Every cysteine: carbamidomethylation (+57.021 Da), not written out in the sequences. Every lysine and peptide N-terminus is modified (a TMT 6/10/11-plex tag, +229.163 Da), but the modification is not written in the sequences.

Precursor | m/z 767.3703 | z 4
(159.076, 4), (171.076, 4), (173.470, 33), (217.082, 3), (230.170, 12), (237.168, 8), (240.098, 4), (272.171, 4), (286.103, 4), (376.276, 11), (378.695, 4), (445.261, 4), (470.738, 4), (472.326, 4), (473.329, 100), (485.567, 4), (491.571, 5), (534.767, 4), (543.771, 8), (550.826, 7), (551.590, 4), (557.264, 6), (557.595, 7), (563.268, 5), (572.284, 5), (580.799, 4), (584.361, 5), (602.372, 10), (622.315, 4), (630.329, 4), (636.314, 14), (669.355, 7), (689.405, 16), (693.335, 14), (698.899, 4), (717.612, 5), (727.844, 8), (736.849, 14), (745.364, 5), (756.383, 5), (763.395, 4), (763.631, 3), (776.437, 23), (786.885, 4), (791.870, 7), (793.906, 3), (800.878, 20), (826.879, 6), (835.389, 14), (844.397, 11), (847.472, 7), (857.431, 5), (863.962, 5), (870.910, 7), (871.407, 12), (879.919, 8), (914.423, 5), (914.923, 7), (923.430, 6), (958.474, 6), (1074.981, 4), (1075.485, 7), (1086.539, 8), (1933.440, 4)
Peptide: SQSHSTTQGQNSQSASSTDAASSEPK (0.99)
Elemental formula: C116[13C]8H202N36[15N]2O52
Calculated monoisotopic mass: 3065.4539 Da
Error: -0.6 ppm
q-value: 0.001
Peak labels:
ion	m/z
y2+	473.329
y5+	776.437
b13++	800.878
y4+	689.405
b11++	693.335
b10++	636.314
b12++	736.849
b14-H2O++	835.389
whole tag	230.170
b15-NH3++	871.407
y1+	376.276
b14++	844.397
y3+	602.372
y2++	237.168
b8++	543.771
b8+	1086.539
b15++	879.919
b12-H2O++	727.844
y6+	847.472
b15-H2O++	870.910
b4+	669.355
b13-H2O++	791.870
b16-NH3++	914.923
b19++ 13C	1075.485
b7+	958.474
b16++	923.430
b9++	572.284
y3-H2O+	584.361
b5+	756.383
b6+	857.431
b16-H2O++	914.423
b5++	378.695
b19++	1074.981
int. SA	159.076
b8-H2O++	534.767
b7-H2O++	470.738
b2+	445.261
int. TD	217.082

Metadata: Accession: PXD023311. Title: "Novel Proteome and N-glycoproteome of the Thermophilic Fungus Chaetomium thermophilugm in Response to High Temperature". Sampled organism(s): Thermochaetoides thermophila. Sample details: strain: CGMCC 3.17990; material: mycelium; medium: CCM medium; time: 3 days growth; temperature: 30, 50 and 55 °C mixed in one TMT set; fraction: 3. Proteolytic enzyme: trypsin. Spectra were recorded on Q Exactive Plus using HCD fragmentation.